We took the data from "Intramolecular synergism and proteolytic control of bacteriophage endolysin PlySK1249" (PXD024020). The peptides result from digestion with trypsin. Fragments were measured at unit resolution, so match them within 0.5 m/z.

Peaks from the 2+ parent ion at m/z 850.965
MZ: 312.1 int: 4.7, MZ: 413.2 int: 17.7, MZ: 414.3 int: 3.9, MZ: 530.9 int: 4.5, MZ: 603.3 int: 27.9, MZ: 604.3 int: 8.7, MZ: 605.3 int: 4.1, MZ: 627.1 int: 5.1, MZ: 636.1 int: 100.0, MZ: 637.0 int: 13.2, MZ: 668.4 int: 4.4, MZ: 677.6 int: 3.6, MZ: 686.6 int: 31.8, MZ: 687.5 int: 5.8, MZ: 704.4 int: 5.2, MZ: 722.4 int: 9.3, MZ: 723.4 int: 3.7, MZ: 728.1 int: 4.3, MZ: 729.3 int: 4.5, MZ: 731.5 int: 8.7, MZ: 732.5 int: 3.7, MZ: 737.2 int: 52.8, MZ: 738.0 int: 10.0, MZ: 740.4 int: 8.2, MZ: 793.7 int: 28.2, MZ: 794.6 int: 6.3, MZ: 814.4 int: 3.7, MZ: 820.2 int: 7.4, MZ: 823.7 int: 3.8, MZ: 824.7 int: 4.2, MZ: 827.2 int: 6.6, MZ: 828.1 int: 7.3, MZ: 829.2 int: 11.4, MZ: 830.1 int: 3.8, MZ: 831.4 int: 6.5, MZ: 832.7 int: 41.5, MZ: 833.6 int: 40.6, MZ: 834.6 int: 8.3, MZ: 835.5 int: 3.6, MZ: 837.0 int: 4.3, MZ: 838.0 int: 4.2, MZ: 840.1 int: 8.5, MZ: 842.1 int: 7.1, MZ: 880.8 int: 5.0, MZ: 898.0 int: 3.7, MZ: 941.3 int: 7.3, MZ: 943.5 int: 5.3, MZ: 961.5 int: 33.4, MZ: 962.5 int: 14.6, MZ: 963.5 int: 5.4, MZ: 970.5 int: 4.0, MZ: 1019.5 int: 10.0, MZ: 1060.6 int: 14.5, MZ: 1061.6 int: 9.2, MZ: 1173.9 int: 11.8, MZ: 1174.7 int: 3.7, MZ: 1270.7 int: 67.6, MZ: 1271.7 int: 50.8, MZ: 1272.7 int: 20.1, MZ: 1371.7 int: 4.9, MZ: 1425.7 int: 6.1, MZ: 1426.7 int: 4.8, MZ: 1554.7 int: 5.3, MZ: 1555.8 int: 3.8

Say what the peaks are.
- y5+, 603.3
- y6+ +K, 731.5
- y7+ +T, 832.7
- y8+ +E, 961.5
- y9+ +V, 1060.6
- y9++, 530.9
- y11+ +PL, 1270.7
- y11++, 636.1
- y12+ +T, 1371.7
- y12++, 686.6
- y13++ +T, 737.2
- y14++ +I, 793.7
- b7+, 740.4
- b9+ +ET, 970.5
- b13+, 1425.7
- b14+ +E, 1554.7
- y7-H2O+, 814.4
- y8-H2O+, 943.5
- b3-H2O+, 312.1
- b4-H2O+, 413.2
- b7-H2O+, 722.4
- precursor-H2O++, 842.1
- b4-H2O+ M+1, 414.3
- y5+ M+1, 604.3
- y6+ M+1, 732.5
- y8+ M+1, 962.5
- y9+ M+1, 1061.6
- y11+ M+1, 1271.7
- b13+ M+1, 1426.7
- b14+ M+1, 1555.8

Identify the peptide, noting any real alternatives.
DITTPLVETKPMVEK
How sure: firm, 99%